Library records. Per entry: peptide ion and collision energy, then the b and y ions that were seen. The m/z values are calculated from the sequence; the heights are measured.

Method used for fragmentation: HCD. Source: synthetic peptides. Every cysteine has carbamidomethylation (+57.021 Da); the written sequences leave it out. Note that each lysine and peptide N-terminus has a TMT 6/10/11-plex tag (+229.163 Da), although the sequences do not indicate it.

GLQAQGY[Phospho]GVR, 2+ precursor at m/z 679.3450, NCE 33
175.119[100] (y1)
274.187[7] (y2)
287.192[32] (b1)
331.209[10] (y3)
400.276[45] (b2)
528.334[48] (b3)
574.238[3] (y4)
599.371[29] (b4)
631.260[19] (y5)
727.430[31] (b5)
759.319[2] (y6)
784.451[12] (b6)
830.356[22] (y7)
958.414[3] (y8)
1027.481[10] (b7)
1071.498[4] (y9)
1084.503[13] (b8)
1183.571[19] (b9)

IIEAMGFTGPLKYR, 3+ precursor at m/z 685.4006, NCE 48
175.119[54] (y1)
338.182[12] (y2)
343.254[100] (b1)
453.292[4] (y5++)
456.338[38] (b2)
481.803[4] (y6++)
532.327[3] (y7++)
585.381[71] (b3)
656.418[47] (b4)
695.440[3] (y3)
787.459[13] (b5)
844.480[18] (b6)
905.577[5] (y5)
962.598[6] (y6)
991.548[2] (b7)
1063.646[5] (y7)
1267.736[4] (y9)
1398.776[1] (y10)

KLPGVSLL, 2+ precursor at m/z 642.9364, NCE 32
132.102[2] (y1)
245.186[6] (y2)
332.218[2] (y3)
427.797[20] (b4++)
477.331[47] (b5++)
520.847[100] (b6++)
577.389[54] (b7++)
585.361[11] (y6)
587.428[15] (b1)
698.445[3] (y7)
700.512[11] (b2)
854.586[2] (b4)
953.655[4] (b5)
1040.687[3] (b6)

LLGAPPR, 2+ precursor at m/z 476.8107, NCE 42
175.119[41] (y1)
272.172[8] (y2)
343.254[40] (b1)
369.224[27] (y3)
440.262[4] (y4)
456.338[17] (b2)
497.283[20] (y5)
513.360[84] (b3)
584.397[100] (b4)
610.367[28] (y6)
681.450[2] (b5)

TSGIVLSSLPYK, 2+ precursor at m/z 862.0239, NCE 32
331.218[14] (b1)
376.276[25] (y1)
418.250[8] (b2)
475.271[14] (b3)
539.339[3] (y2)
588.355[33] (b4)
636.392[100] (y3)
687.424[39] (b5)
749.476[13] (y4)
800.508[26] (b6)
836.508[15] (y5)
887.540[16] (b7)
923.540[28] (y6)
974.572[19] (b8)
1036.624[22] (y7)
1087.656[22] (b9)
1135.692[16] (y8)
1248.776[2] (y9)
1305.798[4] (y10)
1347.772[3] (b11)
1392.830[7] (y11)

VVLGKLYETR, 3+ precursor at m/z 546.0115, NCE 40
175.119[49] (y1)
276.167[100] (y2)
329.239[40] (b1)
405.209[3] (y3)
428.307[30] (b2)
478.339[47] (b5++)
519.811[1] (y6++)
534.881[37] (b6++)
541.391[12] (b3)
548.322[7] (y7++)
568.273[7] (y4)
598.413[6] (b4)
604.864[11] (y8++)
616.413[22] (b7++)
654.398[22] (y9++)
680.934[30] (b8++)
731.458[10] (b9++)
1038.615[1] (y6)
1095.636[9] (y7)
1208.720[7] (y8)
1307.788[8] (y9)

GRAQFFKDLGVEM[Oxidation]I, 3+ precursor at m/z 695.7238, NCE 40
132.102[21] (y1)
222.150[14] (b2++)
257.669[5] (b3++)
279.137[19] (y2)
287.192[5] (b1)
321.698[7] (b4++)
395.232[5] (b5++)
443.293[7] (b2)
468.766[2] (b6++)
514.330[10] (b3)
642.388[7] (b4)
647.395[14] (b7++)
704.909[100] (b8++)
761.451[36] (b9++)
789.457[7] (b5)
789.961[79] (b10++)
839.496[24] (b11++)
904.017[26] (b12++)
936.525[7] (b6)